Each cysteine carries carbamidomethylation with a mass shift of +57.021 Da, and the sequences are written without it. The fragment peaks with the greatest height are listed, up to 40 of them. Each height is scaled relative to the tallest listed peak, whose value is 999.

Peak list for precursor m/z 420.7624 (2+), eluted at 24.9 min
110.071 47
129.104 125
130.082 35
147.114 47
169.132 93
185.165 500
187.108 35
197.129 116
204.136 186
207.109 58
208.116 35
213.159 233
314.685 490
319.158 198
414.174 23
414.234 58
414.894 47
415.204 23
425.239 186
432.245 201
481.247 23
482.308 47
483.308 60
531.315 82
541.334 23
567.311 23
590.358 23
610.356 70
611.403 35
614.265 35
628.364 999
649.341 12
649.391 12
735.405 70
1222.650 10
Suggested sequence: VIPDLVGK
Chance of being right: 40%
Alternatives: VIDPLVGK - 35%
The peaks leave doubt about the order of one residue pair.
Precursor neutral mass: 839.510 Da
Interpreted peaks under the best match:
ion	m/z
y1+	147.11
y2+	204.14
y5+	531.32
y6+	628.36
y6++	314.69
b2+	213.16
b4+	425.24
y2-NH3+	187.11
y6-H2O+	610.36
a2+	185.17

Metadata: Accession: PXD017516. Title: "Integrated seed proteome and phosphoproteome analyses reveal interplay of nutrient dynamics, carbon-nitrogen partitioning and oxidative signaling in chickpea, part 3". The analysed material came from Cicer arietinum. Digestion enzyme: trypsin. Acquisition was done on TripleTOF 6600.